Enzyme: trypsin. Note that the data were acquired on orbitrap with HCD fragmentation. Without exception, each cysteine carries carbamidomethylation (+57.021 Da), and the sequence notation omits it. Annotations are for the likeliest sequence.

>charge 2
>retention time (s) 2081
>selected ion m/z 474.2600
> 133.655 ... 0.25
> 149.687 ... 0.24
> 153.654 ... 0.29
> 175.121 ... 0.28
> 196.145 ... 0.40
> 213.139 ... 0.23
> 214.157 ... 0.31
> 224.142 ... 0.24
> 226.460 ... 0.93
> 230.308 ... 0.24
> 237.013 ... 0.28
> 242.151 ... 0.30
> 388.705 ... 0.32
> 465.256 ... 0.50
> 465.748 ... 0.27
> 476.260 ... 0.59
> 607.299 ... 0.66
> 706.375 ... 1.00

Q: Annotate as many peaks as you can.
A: 175.121 [y1 +R]; 476.260 [y4 +FGP]; 607.299 [y5 +M]; 706.375 [y6 +V]; 242.151 [b2 +QL]; 224.142 [b2-H2O]; 214.157 [a2]; 465.256 [precursor-H2O^2+]; 465.748 [precursor-NH3^2+]

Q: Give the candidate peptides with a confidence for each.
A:
  QLVMFGPR | 0.98

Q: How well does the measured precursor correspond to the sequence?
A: Theory gives m/z 474.2602; the error is then -0.4 ppm.

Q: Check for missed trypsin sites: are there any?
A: None were missed.

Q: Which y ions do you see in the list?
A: y1, y4, y5 and y6.

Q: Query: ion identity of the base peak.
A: The ion y6 gives the peak at m/z 706.375; it corresponds to the last 6 residues (VMFGPR), charge 1+.